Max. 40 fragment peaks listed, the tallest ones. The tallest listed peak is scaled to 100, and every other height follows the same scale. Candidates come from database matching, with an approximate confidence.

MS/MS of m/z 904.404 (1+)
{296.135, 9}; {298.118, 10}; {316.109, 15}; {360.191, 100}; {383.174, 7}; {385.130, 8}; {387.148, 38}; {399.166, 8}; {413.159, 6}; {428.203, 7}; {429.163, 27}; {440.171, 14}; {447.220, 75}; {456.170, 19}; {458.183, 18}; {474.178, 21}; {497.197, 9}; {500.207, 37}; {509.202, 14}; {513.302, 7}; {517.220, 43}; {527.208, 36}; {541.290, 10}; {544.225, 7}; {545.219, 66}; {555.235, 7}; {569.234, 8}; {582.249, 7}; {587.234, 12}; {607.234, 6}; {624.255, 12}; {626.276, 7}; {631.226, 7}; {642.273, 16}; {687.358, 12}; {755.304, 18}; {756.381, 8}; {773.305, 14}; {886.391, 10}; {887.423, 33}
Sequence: GEEAASPML - near certain
PTMs: none; Elemental formula: C37H61N9O15S; Calculated mass: 903.4008 Da; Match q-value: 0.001; Protein match: Cytoplasmic dynein 1 heavy chain 1 (DYNC1H1, Q14204); Location: 2405-2413; Species: Homo sapiens; Order taken from the database: G1-E3
Peak assignments: 316.109 b3; 360.191 y3; 387.148 b4; 440.171 b5-H2O; 447.220 y4; 458.183 b5; 517.220 a6; 527.208 b6-H2O; 545.219 b6; 624.255 b7-H2O; 642.273 b7; 755.304 b8-H2O; 773.305 b8; 886.391 prec-H2O

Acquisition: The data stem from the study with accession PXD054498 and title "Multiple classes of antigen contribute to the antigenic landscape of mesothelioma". The sample was prepared from Homo sapiens. Sample details: material: pleural effusion cells; clinical group: epithelioid malignant pleural mesothelioma; extract: HLA class I peptides (W6/32 immunoprecipitation). No protease was used to prepare these peptides. Spectra were acquired on Bruker Daltonics timsTOF series.